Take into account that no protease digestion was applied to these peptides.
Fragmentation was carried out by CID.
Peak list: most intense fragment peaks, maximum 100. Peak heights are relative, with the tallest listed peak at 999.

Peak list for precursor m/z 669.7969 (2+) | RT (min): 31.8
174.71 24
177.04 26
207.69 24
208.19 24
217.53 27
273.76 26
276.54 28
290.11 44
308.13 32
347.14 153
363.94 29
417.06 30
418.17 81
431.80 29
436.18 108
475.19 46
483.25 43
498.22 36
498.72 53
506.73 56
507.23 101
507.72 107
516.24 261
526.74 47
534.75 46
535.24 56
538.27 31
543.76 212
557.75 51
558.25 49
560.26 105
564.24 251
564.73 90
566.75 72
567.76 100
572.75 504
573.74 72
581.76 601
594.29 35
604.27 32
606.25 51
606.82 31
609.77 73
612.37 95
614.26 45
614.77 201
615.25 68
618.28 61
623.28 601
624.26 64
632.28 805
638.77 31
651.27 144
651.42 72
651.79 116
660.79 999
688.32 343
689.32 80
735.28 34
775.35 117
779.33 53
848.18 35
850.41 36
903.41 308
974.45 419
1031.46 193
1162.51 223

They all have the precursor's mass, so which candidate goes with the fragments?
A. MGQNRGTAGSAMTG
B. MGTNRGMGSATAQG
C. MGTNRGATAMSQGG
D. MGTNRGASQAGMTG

D, MGTNRGASQAGMTG. For the b and y ions, the match counts are 7 for A, 5 for B, 7 for C and 17 for D.

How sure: 0.99
Peak assignments:
290.11  b3
308.13  y3
347.14  y4-H2O
418.17  y5-H2O
436.18  y5
507.23  b11-H2O(2+)
507.72  b11-NH3(2+)
516.24  b11(2+)
560.26  b5
564.24  y6
566.75  y12-H2O(2+)
572.75  b12-H2O(2+)
581.76  b12(2+)
604.27  y13(2+)
623.28  b13-H2O(2+)
632.28  b13(2+)
651.27  y7
660.79  precursor-H2O(2+)
688.32  b7
775.35  b8
779.33  y9
903.41  b9
974.45  b10
1031.46  b11
1162.51  b12